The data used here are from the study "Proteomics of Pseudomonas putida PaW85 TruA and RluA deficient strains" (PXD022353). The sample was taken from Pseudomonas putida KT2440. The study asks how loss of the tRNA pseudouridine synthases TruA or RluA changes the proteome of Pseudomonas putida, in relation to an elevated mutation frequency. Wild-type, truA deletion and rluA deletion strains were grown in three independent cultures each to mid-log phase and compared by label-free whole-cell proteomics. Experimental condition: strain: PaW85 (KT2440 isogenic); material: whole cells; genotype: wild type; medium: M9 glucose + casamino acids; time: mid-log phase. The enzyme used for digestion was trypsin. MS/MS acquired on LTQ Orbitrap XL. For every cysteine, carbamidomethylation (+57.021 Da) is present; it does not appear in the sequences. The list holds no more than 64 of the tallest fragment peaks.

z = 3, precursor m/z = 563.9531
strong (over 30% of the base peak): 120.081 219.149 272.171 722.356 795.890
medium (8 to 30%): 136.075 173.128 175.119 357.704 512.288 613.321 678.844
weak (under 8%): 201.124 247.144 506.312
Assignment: VFSMSDVFRDFALR (very strong)
Mods: none
Molecular formula: C77H116N20O21S
Calculated monoisotopic mass: 1688.8345 Da
Precursor error: +1.8 ppm
Bond coverage: 7 of 13
Measured neutral mass: 1688.837 Da
Residues the ladder does not order: S5-D6, V7-D10, F11-L13
Interpreted peaks: imm(F) (120.081), y1 (175.119), a2 (219.149), b2 (247.144), y4 (506.312), y8^2 (512.288), y10^2 (613.321), y11^2 (678.844), y12^2 (722.356), y13^2 (795.890)